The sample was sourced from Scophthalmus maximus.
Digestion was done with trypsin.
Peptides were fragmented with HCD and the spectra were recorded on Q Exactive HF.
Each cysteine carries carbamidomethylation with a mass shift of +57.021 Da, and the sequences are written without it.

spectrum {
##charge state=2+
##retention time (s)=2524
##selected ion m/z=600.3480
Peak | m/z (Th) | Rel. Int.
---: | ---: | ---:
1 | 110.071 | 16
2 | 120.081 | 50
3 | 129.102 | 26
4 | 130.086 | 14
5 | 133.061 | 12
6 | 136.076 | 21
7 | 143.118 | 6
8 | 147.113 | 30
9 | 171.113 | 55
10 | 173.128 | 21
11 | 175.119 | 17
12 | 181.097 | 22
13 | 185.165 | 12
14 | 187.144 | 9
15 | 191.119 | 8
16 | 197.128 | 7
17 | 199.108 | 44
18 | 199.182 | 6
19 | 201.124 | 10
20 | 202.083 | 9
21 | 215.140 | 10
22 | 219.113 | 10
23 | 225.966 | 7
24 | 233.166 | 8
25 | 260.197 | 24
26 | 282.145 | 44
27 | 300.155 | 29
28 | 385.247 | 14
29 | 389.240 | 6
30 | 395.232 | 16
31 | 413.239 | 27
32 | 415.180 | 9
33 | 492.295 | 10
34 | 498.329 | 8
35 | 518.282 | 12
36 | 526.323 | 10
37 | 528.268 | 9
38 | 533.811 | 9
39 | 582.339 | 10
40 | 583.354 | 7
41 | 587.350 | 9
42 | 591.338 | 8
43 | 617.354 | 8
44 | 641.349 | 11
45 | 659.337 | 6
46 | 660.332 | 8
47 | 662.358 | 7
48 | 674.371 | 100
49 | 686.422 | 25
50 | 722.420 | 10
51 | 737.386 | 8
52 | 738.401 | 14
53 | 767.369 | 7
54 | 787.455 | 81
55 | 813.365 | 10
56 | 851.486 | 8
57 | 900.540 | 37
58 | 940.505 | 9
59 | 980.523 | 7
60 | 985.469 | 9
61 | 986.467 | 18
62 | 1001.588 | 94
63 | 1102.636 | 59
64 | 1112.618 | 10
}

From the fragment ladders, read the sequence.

For the precursor at m/z 600.3480 in charge state 2+, the neutral mass is 1198.681 Da.

Reading from the C-terminal end, the y series starts at water plus a proton (19.018):
y1 147.113: +128.095 = K
y2 260.197: +113.084 = L/I
y3 389.240: +129.043 = E
y4 518.282: +129.042 = E
y5 617.354: +99.072 = V
y6 674.371: +57.017 = G
y7 787.455: +113.084 = L/I
y8 900.540: +113.085 = L/I
y9 1001.588: +101.048 = T
y10 1102.636: +101.048 = T
Spacing between the final y ion and MH+: 97.05 = P

The b ladder begins at 1.007 (a proton) and is read from the N-terminus:
b2 199.108: +198.101 = a gap, perhaps P + T
b3 300.155: +101.047 = T
b4 413.239: +113.084 = L/I
b5 526.323: +113.084 = L/I
b(n) 940.505: +414.182 = an open gap
Last b -> MH+ - H2O (whole peptide): 241.17 = a gap, perhaps K + L/I

Matched to PTTLLGVEEIK, 1198.681 Da calc. Note that the steps do not separate L from I.

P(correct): 99%
Matched peaks: 129.102 [y(1)-18] | 130.086 [y(1)-17] | 147.113 [y(1)] | 171.113 [a(2)] | 181.097 [b(2)-18] | 187.144 [int(TL-28)] | 197.128 [int(TL-18)] | 199.108 [b(2)] | 215.140 [int(TL)] | 260.197 [y(2)] | 282.145 [b(3)-18] | 300.155 [b(3)] | 385.247 [a(4)] | 389.240 [y(3)] | 395.232 [b(4)-18] | 413.239 [b(4)] | 415.180 [int(GVEE)] | 492.295 [y(9)-18^2+] | 498.329 [a(5)] | 518.282 [y(4)] | 526.323 [b(5)] | 591.338 [precursor-18^2+] | 617.354 [y(5)] | 674.371 [y(6)] | 787.455 [y(7)] | 900.540 [y(8)] | 940.505 [b(9)] | 1001.588 [y(9)] | 1102.636 [y(10)]